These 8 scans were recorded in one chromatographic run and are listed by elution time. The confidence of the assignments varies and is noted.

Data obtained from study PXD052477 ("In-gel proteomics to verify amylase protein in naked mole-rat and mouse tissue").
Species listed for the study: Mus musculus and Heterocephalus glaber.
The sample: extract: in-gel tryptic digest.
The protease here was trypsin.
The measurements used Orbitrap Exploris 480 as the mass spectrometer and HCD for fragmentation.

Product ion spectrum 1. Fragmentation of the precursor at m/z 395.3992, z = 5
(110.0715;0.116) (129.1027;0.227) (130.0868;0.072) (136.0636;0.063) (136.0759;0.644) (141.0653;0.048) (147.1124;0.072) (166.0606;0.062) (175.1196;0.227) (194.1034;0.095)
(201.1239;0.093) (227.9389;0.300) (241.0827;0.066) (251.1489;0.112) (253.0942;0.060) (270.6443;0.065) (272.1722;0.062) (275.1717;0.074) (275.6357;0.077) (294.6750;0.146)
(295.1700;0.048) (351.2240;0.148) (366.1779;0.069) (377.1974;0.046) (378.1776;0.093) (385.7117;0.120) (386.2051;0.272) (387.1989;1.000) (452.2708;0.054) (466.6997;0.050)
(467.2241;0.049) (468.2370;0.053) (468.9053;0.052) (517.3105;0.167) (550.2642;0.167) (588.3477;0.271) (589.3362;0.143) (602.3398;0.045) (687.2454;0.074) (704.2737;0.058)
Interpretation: IHDTTGKDC[Carbamidomethyl]QDIANKGAK at M+1
Confidence: 0.99
Runners-up: none in contention
Modifications: carbamidomethylation on C9 | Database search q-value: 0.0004 | Neutral mass: 1971.960 Da (M+1 peak) | Stretches of unproven order: I1-H2, G6-K7, D8-D11, N14-K15, G16-A17
Peak identities:
(110.0715;0.116) [imm(H)] (129.1027;0.227) [y(1)-H2O] (130.0868;0.072) [y(1)-NH3] (136.0636;0.063) [?] (136.0759;0.644) [?] (141.0653;0.048) [?] (147.1124;0.072) [y(1)] (166.0606;0.062) [?] (175.1196;0.227) [?] (194.1034;0.095) [?]
(201.1239;0.093) [y(2)-NH3] (227.9389;0.300) [?] (241.0827;0.066) [?] (251.1489;0.112) [b(2)] (253.0942;0.060) [?] (270.6443;0.065) [?] (272.1722;0.062) [?] (275.1717;0.074) [y(3)] (275.6357;0.077) [b(5)-H2O++] (294.6750;0.146) [y(6)++]
(295.1700;0.048) [?] (351.2240;0.148) [y(7)++] (366.1779;0.069) [b(3)] (377.1974;0.046) [b(7)++] (378.1776;0.093) [?] (385.7117;0.120) [?] (386.2051;0.272) [?] (387.1989;1.000) [?] (452.2708;0.054) [?] (466.6997;0.050) [?]
(467.2241;0.049) [b(4)] (468.2370;0.053) [?] (468.9053;0.052) [y(13)+++] (517.3105;0.167) [y(5)] (550.2642;0.167) [b(5)-H2O] (588.3477;0.271) [y(6)] (589.3362;0.143) [?] (602.3398;0.045) [?] (687.2454;0.074) [?] (704.2737;0.058) [?]

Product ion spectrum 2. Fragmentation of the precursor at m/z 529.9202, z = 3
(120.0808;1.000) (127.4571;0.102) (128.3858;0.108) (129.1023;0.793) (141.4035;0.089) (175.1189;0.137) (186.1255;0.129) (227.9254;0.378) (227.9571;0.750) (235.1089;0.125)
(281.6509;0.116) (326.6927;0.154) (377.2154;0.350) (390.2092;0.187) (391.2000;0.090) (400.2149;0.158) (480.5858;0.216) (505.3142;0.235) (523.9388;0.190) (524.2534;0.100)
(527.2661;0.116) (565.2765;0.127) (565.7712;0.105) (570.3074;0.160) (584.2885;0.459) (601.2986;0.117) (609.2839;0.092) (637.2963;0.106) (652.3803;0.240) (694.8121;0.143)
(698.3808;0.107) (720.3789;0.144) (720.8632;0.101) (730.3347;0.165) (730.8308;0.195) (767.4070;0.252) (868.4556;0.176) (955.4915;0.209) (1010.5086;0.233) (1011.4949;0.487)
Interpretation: KADGSC[Propionamide]STDFKTTR
Confidence: 0.90
Runners-up: none in contention
Modifications: propionamide on C6 | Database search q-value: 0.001 | Neutral mass: 1586.739 Da | Stretches of unproven order: G4-S5
Peak identities:
(120.0808;1.000) [imm(F)] (127.4571;0.102) [?] (128.3858;0.108) [?] (129.1023;0.793) [?] (141.4035;0.089) [?] (175.1189;0.137) [y(1)] (186.1255;0.129) [?] (227.9254;0.378) [?] (227.9571;0.750) [?] (235.1089;0.125) [?]
(281.6509;0.116) [?] (326.6927;0.154) [y(5)++] (377.2154;0.350) [y(3)] (390.2092;0.187) [?] (391.2000;0.090) [DFK internal] (400.2149;0.158) [?] (480.5858;0.216) [?] (505.3142;0.235) [y(4)] (523.9388;0.190) [?] (524.2534;0.100) [parent-NH3+++]
(527.2661;0.116) [?] (565.2765;0.127) [y(9)++] (565.7712;0.105) [?] (570.3074;0.160) [?] (584.2885;0.459) [?] (601.2986;0.117) [?] (609.2839;0.092) [?] (637.2963;0.106) [y(11)++] (652.3803;0.240) [y(5)] (694.8121;0.143) [y(12)++]
(698.3808;0.107) [?] (720.3789;0.144) [?] (720.8632;0.101) [?] (730.3347;0.165) [y(13)++] (730.8308;0.195) [y(13)++ isotope] (767.4070;0.252) [y(6)] (868.4556;0.176) [y(7)] (955.4915;0.209) [y(8)] (1010.5086;0.233) [?] (1011.4949;0.487) [?]

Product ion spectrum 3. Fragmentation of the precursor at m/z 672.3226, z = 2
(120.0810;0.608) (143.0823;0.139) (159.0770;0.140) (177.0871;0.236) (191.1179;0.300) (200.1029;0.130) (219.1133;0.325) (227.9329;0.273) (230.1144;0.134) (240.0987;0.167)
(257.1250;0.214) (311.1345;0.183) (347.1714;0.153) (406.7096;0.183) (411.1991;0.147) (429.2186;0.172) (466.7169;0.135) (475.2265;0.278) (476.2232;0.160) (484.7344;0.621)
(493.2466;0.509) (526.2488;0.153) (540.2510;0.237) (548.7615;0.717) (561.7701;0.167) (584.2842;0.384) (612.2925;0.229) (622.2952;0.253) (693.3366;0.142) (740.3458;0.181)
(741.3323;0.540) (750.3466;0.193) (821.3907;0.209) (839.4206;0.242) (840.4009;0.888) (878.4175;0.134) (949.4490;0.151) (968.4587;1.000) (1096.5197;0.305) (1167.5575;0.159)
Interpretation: FAQQHQ[Deamidated]VQQAAS
Confidence: 0.80
Runners-up: FAQQHQVQ[Deamidated]QAAS (0.10)
The doubt is over which residue is modified.
Neutral mass: 1342.631 Da
Peak identities, taking the likeliest candidate:
(120.0810;0.608) [imm(F)] (143.0823;0.139) [AA internal] (159.0770;0.140) [y(2)-H2O] (177.0871;0.236) [y(2)] (191.1179;0.300) [a(2)] (200.1029;0.130) [AQ internal] (219.1133;0.325) [b(2)] (227.9329;0.273) [?] (230.1144;0.134) [y(3)-H2O] (240.0987;0.167) [?]
(257.1250;0.214) [QQ internal] (311.1345;0.183) [?] (347.1714;0.153) [b(3)] (406.7096;0.183) [?] (411.1991;0.147) [?] (429.2186;0.172) [?] (466.7169;0.135) [?] (475.2265;0.278) [b(4)] (476.2232;0.160) [b(8)-NH3++] (484.7344;0.621) [b(8)++]
(493.2466;0.509) [?] (526.2488;0.153) [?] (540.2510;0.237) [b(9)-NH3++] (548.7615;0.717) [b(9)++] (561.7701;0.167) [?] (584.2842;0.384) [b(10)++] (612.2925;0.229) [b(5)] (622.2952;0.253) [?] (693.3366;0.142) [?] (740.3458;0.181) [?]
(741.3323;0.540) [b(6)] (750.3466;0.193) [?] (821.3907;0.209) [?] (839.4206;0.242) [?] (840.4009;0.888) [b(7)] (878.4175;0.134) [?] (949.4490;0.151) [?] (968.4587;1.000) [b(8)] (1096.5197;0.305) [b(9)] (1167.5575;0.159) [b(10)]

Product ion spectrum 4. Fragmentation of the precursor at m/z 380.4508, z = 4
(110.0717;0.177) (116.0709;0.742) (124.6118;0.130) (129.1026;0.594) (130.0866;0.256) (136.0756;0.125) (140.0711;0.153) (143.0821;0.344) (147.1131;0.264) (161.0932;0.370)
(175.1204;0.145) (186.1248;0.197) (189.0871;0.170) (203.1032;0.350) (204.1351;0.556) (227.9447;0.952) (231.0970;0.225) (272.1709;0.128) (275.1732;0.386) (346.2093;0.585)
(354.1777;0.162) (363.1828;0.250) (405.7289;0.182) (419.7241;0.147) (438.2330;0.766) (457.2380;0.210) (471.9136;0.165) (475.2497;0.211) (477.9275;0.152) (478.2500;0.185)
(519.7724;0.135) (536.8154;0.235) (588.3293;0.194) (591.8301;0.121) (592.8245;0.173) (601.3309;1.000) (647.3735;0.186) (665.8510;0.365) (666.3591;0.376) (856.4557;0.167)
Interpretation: STEEARKELQ[Deamidated]AAGK
Confidence: 0.99
Runners-up: none in contention
Modifications: deamidation on Q10 | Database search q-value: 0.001 | Neutral mass: 1517.774 Da | Stretches of unproven order: A5-E8
Peak identities:
(110.0717;0.177) [?] (116.0709;0.742) [?] (124.6118;0.130) [?] (129.1026;0.594) [y(1)-H2O] (130.0866;0.256) [y(1)-NH3] (136.0756;0.125) [?] (140.0711;0.153) [?] (143.0821;0.344) [AA internal] (147.1131;0.264) [y(1)] (161.0932;0.370) [a(2)]
(175.1204;0.145) [?] (186.1248;0.197) [y(2)-H2O] (189.0871;0.170) [b(2)] (203.1032;0.350) [TE-CO internal] (204.1351;0.556) [y(2)] (227.9447;0.952) [?] (231.0970;0.225) [TE internal] (272.1709;0.128) [?] (275.1732;0.386) [y(3)] (346.2093;0.585) [y(4)]
(354.1777;0.162) [?] (363.1828;0.250) [?] (405.7289;0.182) [?] (419.7241;0.147) [?] (438.2330;0.766) [?] (457.2380;0.210) [?] (471.9136;0.165) [?] (475.2497;0.211) [y(5)] (477.9275;0.152) [y(13)+++] (478.2500;0.185) [?]
(519.7724;0.135) [?] (536.8154;0.235) [y(10)++] (588.3293;0.194) [y(6)] (591.8301;0.121) [?] (592.8245;0.173) [y(11)-NH3++] (601.3309;1.000) [y(11)++] (647.3735;0.186) [?] (665.8510;0.365) [y(12)++] (666.3591;0.376) [?] (856.4557;0.167) [?]

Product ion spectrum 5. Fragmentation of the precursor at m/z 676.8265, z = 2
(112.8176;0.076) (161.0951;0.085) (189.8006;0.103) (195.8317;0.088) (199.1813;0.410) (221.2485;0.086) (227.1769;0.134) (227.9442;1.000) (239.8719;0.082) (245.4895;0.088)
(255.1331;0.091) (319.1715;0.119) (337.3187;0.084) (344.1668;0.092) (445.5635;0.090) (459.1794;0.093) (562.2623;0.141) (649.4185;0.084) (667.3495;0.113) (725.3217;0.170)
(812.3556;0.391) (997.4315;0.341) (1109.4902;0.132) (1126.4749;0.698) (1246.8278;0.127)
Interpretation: LIEGQSYQN[Deamidated]SGR
Confidence: 0.65
Runners-up: LIEGQSYQ[Deamidated]NSGR (0.30)
The doubt is over which residue is modified.
Neutral mass: 1351.638 Da
Peak identities, taking the likeliest candidate:
(112.8176;0.076) [?] (161.0951;0.085) [?] (189.8006;0.103) [?] (195.8317;0.088) [?] (199.1813;0.410) [a(2)] (221.2485;0.086) [?] (227.1769;0.134) [b(2)] (227.9442;1.000) [?] (239.8719;0.082) [?] (245.4895;0.088) [?]
(255.1331;0.091) [?] (319.1715;0.119) [y(3)] (337.3187;0.084) [?] (344.1668;0.092) [?] (445.5635;0.090) [?] (459.1794;0.093) [?] (562.2623;0.141) [y(5)] (649.4185;0.084) [?] (667.3495;0.113) [?] (725.3217;0.170) [y(6)]
(812.3556;0.391) [y(7)] (997.4315;0.341) [y(9)] (1109.4902;0.132) [?] (1126.4749;0.698) [y(10)] (1246.8278;0.127) [?]

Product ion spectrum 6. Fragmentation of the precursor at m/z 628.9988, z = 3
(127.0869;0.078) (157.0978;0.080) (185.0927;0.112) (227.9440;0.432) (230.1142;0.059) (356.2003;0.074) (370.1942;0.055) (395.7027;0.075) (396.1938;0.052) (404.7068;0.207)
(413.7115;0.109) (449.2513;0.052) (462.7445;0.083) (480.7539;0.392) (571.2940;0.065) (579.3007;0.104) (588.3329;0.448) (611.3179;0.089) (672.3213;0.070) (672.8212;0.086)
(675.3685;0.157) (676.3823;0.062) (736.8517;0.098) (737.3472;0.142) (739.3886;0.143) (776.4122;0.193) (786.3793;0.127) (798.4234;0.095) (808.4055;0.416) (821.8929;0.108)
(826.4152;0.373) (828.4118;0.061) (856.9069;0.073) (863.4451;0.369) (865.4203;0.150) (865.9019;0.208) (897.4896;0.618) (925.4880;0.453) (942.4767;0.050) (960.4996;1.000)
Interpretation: TQGR[Methyl]GGPASVPSTSPGTSVK
Confidence: 0.35
Runners-up: none in contention
Neutral mass: 1883.975 Da
Peak identities:
(127.0869;0.078) [?] (157.0978;0.080) [PS-CO internal] (185.0927;0.112) [PS internal] (227.9440;0.432) [?] (230.1142;0.059) [b(2)] (356.2003;0.074) [?] (370.1942;0.055) [b(8)++] (395.7027;0.075) [?] (396.1938;0.052) [?] (404.7068;0.207) [b(9)-H2O++]
(413.7115;0.109) [b(9)++] (449.2513;0.052) [?] (462.7445;0.083) [?] (480.7539;0.392) [y(10)++] (571.2940;0.065) [b(6)] (579.3007;0.104) [?] (588.3329;0.448) [y(6)] (611.3179;0.089) [?] (672.3213;0.070) [?] (672.8212;0.086) [?]
(675.3685;0.157) [y(7)] (676.3823;0.062) [?] (736.8517;0.098) [?] (737.3472;0.142) [?] (739.3886;0.143) [b(8)] (776.4122;0.193) [y(8)] (786.3793;0.127) [?] (798.4234;0.095) [a(9)] (808.4055;0.416) [b(9)-H2O] (821.8929;0.108) [?]
(826.4152;0.373) [b(9)] (828.4118;0.061) [?] (856.9069;0.073) [?] (863.4451;0.369) [y(9)] (865.4203;0.150) [?] (865.9019;0.208) [?] (897.4896;0.618) [a(10)] (925.4880;0.453) [b(10)] (942.4767;0.050) [y(10)-H2O] (960.4996;1.000) [y(10)]

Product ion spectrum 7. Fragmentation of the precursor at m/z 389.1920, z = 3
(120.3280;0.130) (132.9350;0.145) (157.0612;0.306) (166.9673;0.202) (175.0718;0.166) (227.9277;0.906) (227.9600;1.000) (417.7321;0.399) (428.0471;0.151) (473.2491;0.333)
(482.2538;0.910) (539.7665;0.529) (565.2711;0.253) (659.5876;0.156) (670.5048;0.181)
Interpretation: SDELREAW[Trp->Kynurenin]R
Confidence: 0.85
Runners-up: none in contention
Modifications: oxidation to kynurenine on W8 | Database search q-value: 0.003 | Neutral mass: 1164.554 Da | Stretches of unproven order: L4-R5, E6-R9
Peak identities:
(120.3280;0.130) [?] (132.9350;0.145) [?] (157.0612;0.306) [?] (166.9673;0.202) [?] (175.0718;0.166) [a(2)] (227.9277;0.906) [?] (227.9600;1.000) [?] (417.7321;0.399) [y(6)++] (428.0471;0.151) [?] (473.2491;0.333) [y(7)-H2O++]
(482.2538;0.910) [y(7)++] (539.7665;0.529) [y(8)++] (565.2711;0.253) [y(4)] (659.5876;0.156) [?] (670.5048;0.181) [?]

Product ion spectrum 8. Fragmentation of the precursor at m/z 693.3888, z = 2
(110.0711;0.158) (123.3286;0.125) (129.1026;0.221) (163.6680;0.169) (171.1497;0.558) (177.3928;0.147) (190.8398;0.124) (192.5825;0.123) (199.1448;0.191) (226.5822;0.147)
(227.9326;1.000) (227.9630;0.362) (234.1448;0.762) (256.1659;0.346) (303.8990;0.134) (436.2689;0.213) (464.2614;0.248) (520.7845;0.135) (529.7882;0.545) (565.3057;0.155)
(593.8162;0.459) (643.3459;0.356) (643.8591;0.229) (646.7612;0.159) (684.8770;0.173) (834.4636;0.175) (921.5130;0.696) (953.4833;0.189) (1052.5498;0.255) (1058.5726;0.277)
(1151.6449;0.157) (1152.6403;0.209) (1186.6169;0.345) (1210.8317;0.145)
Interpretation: VVGAHSLKEMVSK at M+1
Confidence: 0.99
Runners-up: none in contention
Modifications: none | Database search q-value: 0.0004 | Neutral mass: 1384.763 Da (M+1 peak) | Stretches of unproven order: L7-E9, S12-K13
Peak identities:
(110.0711;0.158) [imm(H)] (123.3286;0.125) [?] (129.1026;0.221) [y(1)-H2O] (163.6680;0.169) [?] (171.1497;0.558) [a(2)] (177.3928;0.147) [?] (190.8398;0.124) [?] (192.5825;0.123) [?] (199.1448;0.191) [b(2)] (226.5822;0.147) [?]
(227.9326;1.000) [?] (227.9630;0.362) [?] (234.1448;0.762) [y(2)] (256.1659;0.346) [b(3)] (303.8990;0.134) [?] (436.2689;0.213) [a(5)] (464.2614;0.248) [b(5)] (520.7845;0.135) [y(9)-H2O++] (529.7882;0.545) [y(9)++] (565.3057;0.155) [y(10)++]
(593.8162;0.459) [y(11)++] (643.3459;0.356) [y(12)++] (643.8591;0.229) [?] (646.7612;0.159) [?] (684.8770;0.173) [?] (834.4636;0.175) [y(7)] (921.5130;0.696) [b(9)] (953.4833;0.189) [?] (1052.5498;0.255) [b(10)] (1058.5726;0.277) [y(9)]
(1151.6449;0.157) [b(11)] (1152.6403;0.209) [b(11) isotope] (1186.6169;0.345) [y(11)] (1210.8317;0.145) [?]